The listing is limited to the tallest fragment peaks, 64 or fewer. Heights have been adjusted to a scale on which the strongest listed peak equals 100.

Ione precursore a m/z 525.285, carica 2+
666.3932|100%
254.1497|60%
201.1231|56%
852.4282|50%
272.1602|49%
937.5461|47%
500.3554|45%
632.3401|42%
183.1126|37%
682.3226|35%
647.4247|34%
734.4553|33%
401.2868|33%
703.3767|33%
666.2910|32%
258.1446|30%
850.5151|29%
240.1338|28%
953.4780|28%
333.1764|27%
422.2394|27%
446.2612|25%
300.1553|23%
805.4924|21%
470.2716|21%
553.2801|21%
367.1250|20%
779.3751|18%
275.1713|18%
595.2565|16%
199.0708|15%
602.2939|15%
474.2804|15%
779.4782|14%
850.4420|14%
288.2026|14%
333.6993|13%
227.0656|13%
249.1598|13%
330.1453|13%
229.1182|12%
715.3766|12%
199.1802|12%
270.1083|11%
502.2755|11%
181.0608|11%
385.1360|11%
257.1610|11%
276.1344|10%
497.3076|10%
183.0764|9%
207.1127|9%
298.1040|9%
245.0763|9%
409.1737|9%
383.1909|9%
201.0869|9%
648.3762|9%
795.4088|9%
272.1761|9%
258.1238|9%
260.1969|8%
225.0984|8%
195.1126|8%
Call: EDASFVLLR, probability 0.99
Modifications: none
Calculated mass: 1048.5553 Da
Intensity explained: 16%
Bonds covered: 6 of 8
From protein: Helicase HerA central domain-containing protein (CT1915, Q8KB74)
Residues: 82-90
Taxon: Chlorobaculum tepidum
Peaks accounted for:
  227.0656 b2-H2O
  245.0763 b2
  288.2026 y2
  298.1040 b3-H2O
  385.1360 b4-H2O
  401.2868 y3
  500.3554 y4
  647.4247 y5
  734.4553 y6
  805.4924 y7
Probable second peptide in the scan: EAFAWLGEK/2 at m/z 525.77, with b2 201.0869, y3 333.1764, y4 446.2612, y5 632.3401, y6 703.3767, y7 850.4420

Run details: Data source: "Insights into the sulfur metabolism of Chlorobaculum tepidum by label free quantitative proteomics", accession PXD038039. Taxonomy: Chlorobaculum tepidum TLS. The sample: material: whole cell lysate; time: 20 hours post incubation. Digested with trypsin. Fragmentation type: HCD.